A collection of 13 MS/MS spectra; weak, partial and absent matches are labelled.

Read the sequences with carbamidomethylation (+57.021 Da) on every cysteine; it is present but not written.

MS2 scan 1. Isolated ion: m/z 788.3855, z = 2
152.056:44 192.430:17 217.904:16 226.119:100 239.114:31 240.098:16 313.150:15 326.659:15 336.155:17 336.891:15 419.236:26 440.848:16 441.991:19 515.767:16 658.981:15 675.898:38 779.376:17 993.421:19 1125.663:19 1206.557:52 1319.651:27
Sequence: QQISDLLEDDFPR
Confidence in the match: highly likely, 90%
Not ruled out: none
Precursor error: -0.8 ppm; Order not fixed by the main ion series: S4-D10, F11-R13
Assigned peaks: 239.114 b_2-H2O, 240.098 b_2-NH3, 419.236 y_3, 779.376 precursor-H2O++, 1206.557 y_10, 1319.651 y_11

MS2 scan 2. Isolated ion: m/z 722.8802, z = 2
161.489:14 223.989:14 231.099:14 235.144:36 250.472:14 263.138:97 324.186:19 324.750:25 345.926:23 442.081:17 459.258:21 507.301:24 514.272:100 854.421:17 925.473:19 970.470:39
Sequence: VYIVGNVADPNQR
Confidence in the match: highly likely, 90%
Not ruled out: none
Precursor error: -0.8 ppm; Order not fixed by the main ion series: V1-Y2, I3-V4, G5-D9, P10-R13
Assigned peaks: 235.144 a_2, 263.138 b_2, 514.272 y_4, 970.470 y_9

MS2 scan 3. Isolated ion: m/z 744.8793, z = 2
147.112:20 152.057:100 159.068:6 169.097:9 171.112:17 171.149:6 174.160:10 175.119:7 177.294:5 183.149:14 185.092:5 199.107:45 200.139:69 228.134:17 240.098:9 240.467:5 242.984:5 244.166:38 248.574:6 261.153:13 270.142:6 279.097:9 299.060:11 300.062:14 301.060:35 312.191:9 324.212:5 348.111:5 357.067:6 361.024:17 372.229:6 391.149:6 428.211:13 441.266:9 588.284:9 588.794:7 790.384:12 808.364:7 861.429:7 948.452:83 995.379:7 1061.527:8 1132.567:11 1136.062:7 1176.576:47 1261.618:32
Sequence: NIEALSACGISTPR
Confidence in the match: almost certain, 99%
Not ruled out: none
Precursor error: +2.6 ppm; Order not fixed by the main ion series: N1-I2, C8-P13
Assigned peaks: 175.119 y_1, 200.139 a_2, 228.134 b_2, 428.211 b_4, 790.384 y_7, 861.429 y_8, 948.452 y_9, 1061.527 y_10, 1132.567 y_11, 1261.618 y_12

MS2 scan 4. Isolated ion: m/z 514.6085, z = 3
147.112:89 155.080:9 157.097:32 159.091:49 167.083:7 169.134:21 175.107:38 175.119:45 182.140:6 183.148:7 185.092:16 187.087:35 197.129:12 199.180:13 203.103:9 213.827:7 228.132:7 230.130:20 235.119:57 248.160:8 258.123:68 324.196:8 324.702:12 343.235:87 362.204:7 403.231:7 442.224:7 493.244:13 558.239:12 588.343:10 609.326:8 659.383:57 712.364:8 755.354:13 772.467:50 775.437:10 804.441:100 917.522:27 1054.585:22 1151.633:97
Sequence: TTTSPHIFWQPVK
Confidence in the match: almost certain, 99%
Not ruled out: none
Precursor error: -0.1 ppm; Order not fixed by the main ion series: T3-S4, F8-Q10, P11-V12
Assigned peaks: 147.112 y_1, 159.091 immonium W, 169.134 PV-CO internal, 175.107 a_2, 185.092 b_2-H2O, 197.129 PV internal, 203.103 b_2, 235.119 PH internal, 343.235 y_3, 804.441 y_6, 917.522 y_7, 1054.585 y_8, 1151.633 y_9

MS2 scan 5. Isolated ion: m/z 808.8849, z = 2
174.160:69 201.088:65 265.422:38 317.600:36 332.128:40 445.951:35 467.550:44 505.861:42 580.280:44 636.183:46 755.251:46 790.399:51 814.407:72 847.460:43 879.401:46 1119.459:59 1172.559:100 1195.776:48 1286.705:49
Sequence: EAMLYLQSASNDFK
Confidence in the match: about even, 60%
Not ruled out: anything else, about even, 40%
Assigned peaks: 201.088 b_2, 332.128 b_3, 879.401 y_8-NH3, 1172.559 y_10

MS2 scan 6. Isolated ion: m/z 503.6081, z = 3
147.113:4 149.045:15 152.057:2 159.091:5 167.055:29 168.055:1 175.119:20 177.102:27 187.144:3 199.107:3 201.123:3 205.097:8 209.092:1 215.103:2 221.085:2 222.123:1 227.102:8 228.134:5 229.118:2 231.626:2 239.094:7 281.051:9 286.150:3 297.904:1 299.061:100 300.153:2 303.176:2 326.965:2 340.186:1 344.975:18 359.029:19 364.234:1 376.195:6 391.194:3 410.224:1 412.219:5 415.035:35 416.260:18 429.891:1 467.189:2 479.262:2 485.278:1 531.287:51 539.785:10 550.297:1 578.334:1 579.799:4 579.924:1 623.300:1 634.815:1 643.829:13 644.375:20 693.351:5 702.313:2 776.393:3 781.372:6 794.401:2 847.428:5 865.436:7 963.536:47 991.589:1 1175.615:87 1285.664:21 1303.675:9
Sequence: LLHDVDTAIDLQR
Confidence in the match: almost certain, 99%
Not ruled out: none
Precursor error: +2.0 ppm; Order not fixed by the main ion series: L1-H3
Assigned peaks: 175.119 y_1, 286.150 y_2-NH3, 300.153 AID internal, 303.176 y_2, 364.234 b_3, 416.260 y_3, 467.189 HDVD internal, 479.262 b_4, 531.287 y_4, 578.334 b_5, 644.375 y_5, 693.351 b_6, 776.393 b_7-H2O, 794.401 b_7, 847.428 b_8-H2O, 865.436 b_8

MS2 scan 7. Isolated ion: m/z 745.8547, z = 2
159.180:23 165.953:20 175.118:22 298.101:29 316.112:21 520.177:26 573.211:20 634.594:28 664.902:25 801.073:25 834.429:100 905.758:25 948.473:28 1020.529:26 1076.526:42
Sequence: EGEVQNPFNFGPR
Confidence in the match: highly likely, 90%
Not ruled out: none
Precursor error: -0.1 ppm; Order not fixed by the main ion series: E1-E3, P7-P12
Assigned peaks: 175.118 y_1, 298.101 b_3-H2O, 316.112 b_3, 834.429 y_7, 948.473 y_8, 1076.526 y_9

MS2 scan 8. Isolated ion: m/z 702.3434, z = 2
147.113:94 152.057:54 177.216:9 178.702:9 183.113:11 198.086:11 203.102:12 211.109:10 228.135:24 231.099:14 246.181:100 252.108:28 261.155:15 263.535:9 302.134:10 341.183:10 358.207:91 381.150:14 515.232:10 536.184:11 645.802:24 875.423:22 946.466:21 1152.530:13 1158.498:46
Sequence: LNTEAHYVDDVK
Confidence in the match: almost certain, 99%
Not ruled out: none
Precursor error: -0.4 ppm; Order not fixed by the main ion series: T3-E4, H6-D10
Assigned peaks: 147.113 y_1, 203.102 TE-CO internal, 211.109 b_2-NH3, 228.135 b_2, 231.099 TE internal, 246.181 y_2, 302.134 TEA internal, 645.802 y_11++, 875.423 y_7, 946.466 y_8, 1158.498 b_10

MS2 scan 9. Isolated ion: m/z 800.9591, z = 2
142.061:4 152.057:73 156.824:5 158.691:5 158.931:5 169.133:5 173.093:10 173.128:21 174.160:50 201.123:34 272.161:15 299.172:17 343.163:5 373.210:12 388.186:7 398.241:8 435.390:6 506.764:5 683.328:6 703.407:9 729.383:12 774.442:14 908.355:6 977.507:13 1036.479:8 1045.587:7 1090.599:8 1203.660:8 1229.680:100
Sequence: IGQVIIGTCATGVALK
Confidence in the match: highly likely, 90%
Not ruled out: none
Precursor error: +1.1 ppm; Order not fixed by the main ion series: I1-Q3, G7-K16
Assigned peaks: 299.172 b_3, 398.241 b_4, 977.507 y_10, 1090.599 y_11, 1203.660 y_12

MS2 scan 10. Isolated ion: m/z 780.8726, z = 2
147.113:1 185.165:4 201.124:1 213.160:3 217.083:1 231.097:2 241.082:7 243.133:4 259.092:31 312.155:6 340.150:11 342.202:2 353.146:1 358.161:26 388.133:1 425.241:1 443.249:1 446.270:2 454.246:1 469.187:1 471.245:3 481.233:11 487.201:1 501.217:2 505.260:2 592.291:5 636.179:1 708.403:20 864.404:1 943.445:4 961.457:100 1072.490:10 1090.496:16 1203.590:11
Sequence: EEVIEPGSQSETQK
Confidence in the match: almost certain, 99%
Not ruled out: none
Precursor error: -0.5 ppm; Order not fixed by the main ion series: G7-Q9, E11-Q13
Assigned peaks: 147.113 y_1, 185.165 VI-CO internal, 213.160 VI internal, 217.083 SE internal, 231.097 a_2, 241.082 b_2-H2O, 243.133 IE internal, 259.092 b_2, 340.150 b_3-H2O, 342.202 EVI internal, 358.161 b_3, 443.249 a_4, 471.245 b_4, 481.233 y_9++, 505.260 y_4, 592.291 y_5, 864.404 y_8, 943.445 y_9-H2O, 961.457 y_9, 1072.490 y_10-H2O, 1090.496 y_10, 1203.590 y_11

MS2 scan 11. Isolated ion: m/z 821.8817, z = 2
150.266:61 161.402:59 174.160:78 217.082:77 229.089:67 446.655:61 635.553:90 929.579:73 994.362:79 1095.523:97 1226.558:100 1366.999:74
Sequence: TDVTMNELYLQCR
Confidence in the match: highly likely, 90%
Not ruled out: none
Precursor error: -0.1 ppm; Order not fixed by the main ion series: T1-D2, V3-T4, N6-R13
Assigned peaks: 217.082 b_2, 1095.523 y_8, 1226.558 y_9

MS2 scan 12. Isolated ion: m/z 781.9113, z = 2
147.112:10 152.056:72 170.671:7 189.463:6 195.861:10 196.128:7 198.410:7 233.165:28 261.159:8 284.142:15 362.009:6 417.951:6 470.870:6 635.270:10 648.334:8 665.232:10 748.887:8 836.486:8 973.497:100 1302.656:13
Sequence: LFTDLPVECIDLK
Confidence in the match: highly likely, 90%
Not ruled out: none
Precursor error: +1.2 ppm; Order not fixed by the main ion series: L1-F2, T3-L5, P6-E8, C9-L12
Assigned peaks: 147.112 y_1, 233.165 a_2, 261.159 b_2, 648.334 y_5, 973.497 y_8, 1302.656 y_11

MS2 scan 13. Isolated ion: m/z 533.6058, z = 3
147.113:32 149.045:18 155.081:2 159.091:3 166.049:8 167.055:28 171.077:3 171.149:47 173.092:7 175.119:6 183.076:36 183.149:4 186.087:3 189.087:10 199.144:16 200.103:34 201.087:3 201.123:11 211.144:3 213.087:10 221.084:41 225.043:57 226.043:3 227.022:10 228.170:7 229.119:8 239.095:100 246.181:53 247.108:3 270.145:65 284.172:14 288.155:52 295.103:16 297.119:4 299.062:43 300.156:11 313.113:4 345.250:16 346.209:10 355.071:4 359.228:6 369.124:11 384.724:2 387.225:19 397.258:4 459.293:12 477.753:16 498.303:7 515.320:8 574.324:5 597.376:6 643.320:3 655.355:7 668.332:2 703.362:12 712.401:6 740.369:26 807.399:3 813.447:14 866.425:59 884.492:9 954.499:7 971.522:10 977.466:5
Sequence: VVEANDSATDVTLHK
Confidence in the match: almost certain, 99%
Not ruled out: none
Precursor error: +0.5 ppm; Order not fixed by the main ion series: E3-D6
Assigned peaks: 147.113 y_1, 171.149 a_2, 199.144 b_2, 284.172 y_2, 397.258 y_3, 477.753 y_9-NH3++, 498.303 y_4, 597.376 y_5, 712.401 y_6, 813.447 y_7, 884.492 y_8, 954.499 y_9-NH3, 971.522 y_9

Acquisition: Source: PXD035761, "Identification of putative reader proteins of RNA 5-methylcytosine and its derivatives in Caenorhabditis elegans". Sample: Caenorhabditis elegans. Peptides were produced with trypsin as the protease. The data come from Q Exactive. The software merged each recognised isotope cluster into one peak at charge 1.